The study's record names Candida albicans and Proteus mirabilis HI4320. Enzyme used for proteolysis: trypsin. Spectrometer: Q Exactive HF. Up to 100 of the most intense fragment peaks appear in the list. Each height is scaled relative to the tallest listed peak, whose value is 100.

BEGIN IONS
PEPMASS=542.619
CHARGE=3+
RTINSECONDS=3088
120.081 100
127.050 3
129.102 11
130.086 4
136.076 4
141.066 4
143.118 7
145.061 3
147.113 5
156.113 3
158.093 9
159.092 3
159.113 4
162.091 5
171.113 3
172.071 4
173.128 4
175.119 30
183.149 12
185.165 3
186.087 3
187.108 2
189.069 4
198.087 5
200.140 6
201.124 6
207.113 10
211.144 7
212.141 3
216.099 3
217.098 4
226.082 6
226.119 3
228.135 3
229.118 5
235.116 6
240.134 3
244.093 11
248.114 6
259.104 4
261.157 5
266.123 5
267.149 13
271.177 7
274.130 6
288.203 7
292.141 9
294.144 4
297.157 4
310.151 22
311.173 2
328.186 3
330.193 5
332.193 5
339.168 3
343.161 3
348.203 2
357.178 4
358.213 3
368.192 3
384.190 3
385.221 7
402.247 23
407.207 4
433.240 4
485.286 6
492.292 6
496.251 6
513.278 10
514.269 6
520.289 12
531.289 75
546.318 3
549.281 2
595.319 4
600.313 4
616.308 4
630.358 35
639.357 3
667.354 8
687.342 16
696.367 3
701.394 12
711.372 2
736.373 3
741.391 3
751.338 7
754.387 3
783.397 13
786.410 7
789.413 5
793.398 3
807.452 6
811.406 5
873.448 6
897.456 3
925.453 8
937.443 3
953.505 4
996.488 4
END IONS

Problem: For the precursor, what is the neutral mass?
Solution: 1624.835 Da = 3 × (m/z − 1.00728).

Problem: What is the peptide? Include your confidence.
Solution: {"ATHPIFSGNAVENIR": "99%"}

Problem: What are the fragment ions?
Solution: 175.119 = y1 +R, 288.203 = y2 +I, 402.247 = y3 +N, 531.289 = y4 +E, 630.358 = y5 +V, 701.394 = y6 +A, 310.151 = b3 +ATH, 407.207 = b4 +P, 520.289 = b5 +I, 667.354 = b6 +F, 754.387 = b7 +S, 811.406 = b8 +G, 925.453 = b9 +N, 996.488 = b10 +A, 158.093 = y1-NH3, 271.177 = y2-NH3, 385.221 = y3-NH3, 513.278 = y4-H2O, 292.141 = b3-H2O, 736.373 = b7-H2O, 793.398 = b8-H2O, 492.292 = a5, 639.357 = a6, 897.456 = a9, 127.050 = internal SG-H2O, 143.118 = internal AV-CO, 145.061 = internal SG, 171.113 = internal AV, 172.071 = internal GN, 183.149 = internal PI-CO, 186.087 = internal NA, 200.140 = internal NI-CO, 201.124 = internal VE-CO, 211.144 = internal PI, 216.099 = internal EN-CO, 226.082 = internal EN-H2O, 228.135 = internal NI, 229.118 = internal VE, 244.093 = internal EN, 259.104 = internal SGN, 339.168 = internal ENI-H2O, 343.161 = internal VEN, 348.203 = internal HPI, 357.178 = internal ENI, 358.213 = internal PIF, 616.308 = internal PIFSGN, 120.081 = F immonium

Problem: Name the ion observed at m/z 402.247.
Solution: Identity of m/z 402.247: y3 - the last 3 residues (NIR), charge 1+.

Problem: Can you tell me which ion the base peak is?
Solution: The ion observed at m/z 120.081 is F immonium. It represents the immonium ion of phenylalanine.

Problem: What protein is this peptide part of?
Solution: Ribose-phosphate pyrophosphokinase (prsA, B4EVR3, Proteus mirabilis), residues 248 to 262.